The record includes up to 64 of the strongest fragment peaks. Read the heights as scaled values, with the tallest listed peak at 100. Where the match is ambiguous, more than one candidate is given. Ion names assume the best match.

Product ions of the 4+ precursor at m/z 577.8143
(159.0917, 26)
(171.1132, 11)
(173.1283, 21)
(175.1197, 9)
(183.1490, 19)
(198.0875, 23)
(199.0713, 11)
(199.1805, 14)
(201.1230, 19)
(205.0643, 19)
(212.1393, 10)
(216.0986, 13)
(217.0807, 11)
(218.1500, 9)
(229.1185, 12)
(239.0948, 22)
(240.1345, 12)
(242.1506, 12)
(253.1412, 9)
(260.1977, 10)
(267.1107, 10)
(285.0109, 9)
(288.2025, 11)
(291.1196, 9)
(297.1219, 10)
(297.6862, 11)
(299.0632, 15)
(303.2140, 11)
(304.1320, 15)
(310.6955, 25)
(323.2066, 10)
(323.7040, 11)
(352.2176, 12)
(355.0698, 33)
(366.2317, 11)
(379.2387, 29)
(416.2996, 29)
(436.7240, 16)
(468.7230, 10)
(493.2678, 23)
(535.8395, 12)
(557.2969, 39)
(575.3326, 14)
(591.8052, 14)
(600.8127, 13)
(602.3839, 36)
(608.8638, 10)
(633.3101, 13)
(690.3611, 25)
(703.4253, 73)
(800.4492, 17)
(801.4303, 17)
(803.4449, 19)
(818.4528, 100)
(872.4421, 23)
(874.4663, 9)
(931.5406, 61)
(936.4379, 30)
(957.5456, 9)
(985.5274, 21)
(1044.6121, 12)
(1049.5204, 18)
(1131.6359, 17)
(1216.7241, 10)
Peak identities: y2 = 303.2140, y3 = 416.2996, y4 = 602.3839, y5 = 703.4253, y5++ = 352.2176, y6 = 818.4528, y7 = 931.5406, y8 = 1044.6121, y9 = 1131.6359, y15++ = 874.4663, b2 = 205.0643, b3 = 304.1320, b9 = 936.4379, b9++ = 468.7230, b10 = 1049.5204, y6-H2O = 800.4492, y6-NH3 = 801.4303, b3-CH4SO = 240.1345, b9-CH4SO = 872.4421, b10-CH4SO = 985.5274, internal-GI = 171.1132, internal-VT-CO = 173.1283, internal-QS-H2O = 198.0875, internal-DT-H2O = 199.0713, internal-VT = 201.1230, internal-QS = 216.0986, internal-DT = 217.0807, internal-LD = 229.1185, internal-IQ = 242.1506, immonium W = 159.0917
Top candidate: M[Oxidation]GVTRFNGGIQSLLDTWIRK (99%)
Chemical formula: C102H166N30O29S
Monoisotopic mass: 2307.2158 Da
Precursor error: +5.3 ppm
Measured neutral mass: 2307.228 Da

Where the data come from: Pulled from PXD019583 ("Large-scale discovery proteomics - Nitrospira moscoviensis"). Origin (species): Nitrospira moscoviensis. Recorded for this sample: strain: M-1; genome: NZ_CP011801.1; material: cells; medium: NOB mineral salts medium with nitrite; setting: membrane bioreactor, steady state; extract: membrane protein fraction (DDM solubilised). The proteins underwent trypsin digestion. Note that the instrument was Q Exactive.